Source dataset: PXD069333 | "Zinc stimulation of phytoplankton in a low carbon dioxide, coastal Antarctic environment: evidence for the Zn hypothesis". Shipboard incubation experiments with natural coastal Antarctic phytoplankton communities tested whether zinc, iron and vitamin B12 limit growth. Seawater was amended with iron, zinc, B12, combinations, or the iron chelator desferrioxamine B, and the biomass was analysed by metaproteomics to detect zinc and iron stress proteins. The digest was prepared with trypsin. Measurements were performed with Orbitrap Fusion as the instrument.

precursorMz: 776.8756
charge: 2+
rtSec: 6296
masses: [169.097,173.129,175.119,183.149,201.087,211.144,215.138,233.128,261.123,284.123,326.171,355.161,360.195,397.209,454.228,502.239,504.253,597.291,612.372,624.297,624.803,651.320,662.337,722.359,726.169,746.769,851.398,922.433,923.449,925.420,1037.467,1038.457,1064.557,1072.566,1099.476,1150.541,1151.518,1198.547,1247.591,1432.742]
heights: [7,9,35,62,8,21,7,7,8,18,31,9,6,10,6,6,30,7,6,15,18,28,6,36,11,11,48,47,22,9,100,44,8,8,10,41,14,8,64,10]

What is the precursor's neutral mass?
1551.737 Da. Working: subtract the proton mass 1.00728 from the m/z, then multiply by 2.

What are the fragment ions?
m/z 175.12: y1 +R
m/z 360.20: y3 +GQ
m/z 504.25: y5 +GS
m/z 651.32: y6 +F
m/z 722.36: y7 +A
m/z 851.40: y8 +E
m/z 922.43: y9 +A
m/z 1037.47: y10 +D
m/z 1150.54: y11 +I
m/z 1247.59: y12 +P
m/z 624.30: y12++
m/z 183.15: PI-CO internal
m/z 201.09: AE internal
m/z 211.14: PI internal
m/z 233.13: YP-CO internal
m/z 261.12: YP internal
m/z 326.17: PID internal
m/z 397.21: PIDA internal
m/z 597.29: PIDAEA internal
m/z 624.80: y12++ isotope

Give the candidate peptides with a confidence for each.
AAYPIDAEAFGSGQR (0.99)

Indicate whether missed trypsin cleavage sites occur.
No missed sites.

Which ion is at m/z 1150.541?
m/z: 1150.541 | Ion: y11 | Description: the last 11 residues (IDAEAFGSGQR), charge 1+

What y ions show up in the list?
y1, y3, y5, y6, y7, y8, y9, y10, y11 and y12.